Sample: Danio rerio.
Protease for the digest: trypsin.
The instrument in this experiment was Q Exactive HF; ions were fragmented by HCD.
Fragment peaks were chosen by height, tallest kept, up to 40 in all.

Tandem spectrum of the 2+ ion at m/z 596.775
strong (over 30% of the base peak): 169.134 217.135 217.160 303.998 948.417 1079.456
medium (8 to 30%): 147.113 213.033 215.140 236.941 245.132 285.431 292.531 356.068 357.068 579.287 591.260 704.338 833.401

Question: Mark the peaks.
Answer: y1 (147.11), y5 (591.26), y8 (948.42), y9 (1079.46), b2 (245.13), a2 (217.14)

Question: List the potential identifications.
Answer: IMDEIDEEAK
How sure: almost certain, 99%

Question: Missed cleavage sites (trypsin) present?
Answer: Zero.

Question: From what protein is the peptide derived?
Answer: Cytochrome c oxidase assembly factor 3 homolog, mitochondrial (coa3a, A8KB87), residues 78 to 87.

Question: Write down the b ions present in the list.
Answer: b2.

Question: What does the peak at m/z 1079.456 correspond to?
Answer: The peak at m/z 1079.456 is assigned to y9, which represents the last 9 residues (MDEIDEEAK), charge 1+.